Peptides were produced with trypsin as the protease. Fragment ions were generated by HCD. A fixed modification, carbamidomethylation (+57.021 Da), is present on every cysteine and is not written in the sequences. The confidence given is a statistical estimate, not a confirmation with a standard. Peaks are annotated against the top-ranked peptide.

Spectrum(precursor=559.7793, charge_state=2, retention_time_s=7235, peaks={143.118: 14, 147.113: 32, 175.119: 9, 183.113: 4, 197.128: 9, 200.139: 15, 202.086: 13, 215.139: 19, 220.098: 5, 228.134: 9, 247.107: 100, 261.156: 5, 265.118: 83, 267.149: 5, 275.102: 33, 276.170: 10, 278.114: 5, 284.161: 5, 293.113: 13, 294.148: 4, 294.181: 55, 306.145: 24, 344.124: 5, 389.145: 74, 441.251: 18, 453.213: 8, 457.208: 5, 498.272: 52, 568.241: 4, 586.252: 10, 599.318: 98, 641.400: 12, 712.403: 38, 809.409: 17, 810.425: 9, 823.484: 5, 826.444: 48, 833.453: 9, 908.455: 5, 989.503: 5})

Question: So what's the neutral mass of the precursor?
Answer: Neutral mass: 1117.544 Da; formula: (m/z − 1.00728) × 2.

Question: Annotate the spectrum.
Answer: y1 at 147.113, LT-H2O internal at 197.128, NL-CO internal at 200.139, LT internal at 215.139, NL internal at 228.134, a2 at 265.118, b2-H2O at 275.102, y2-H2O at 276.170, YN internal at 278.114, b2 at 293.113, y2 at 294.181, TGF internal at 306.145, b3-H2O at 389.145, y3 at 441.251, TGFF internal at 453.213, y4 at 498.272, y5 at 599.318, y6 at 712.403, y7 at 826.444, y8 at 989.503

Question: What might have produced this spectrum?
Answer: EYNLTGFFK - confident

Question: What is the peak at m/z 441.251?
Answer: Identity of m/z 441.251: y3 - the last 3 residues (FFK), charge 1+.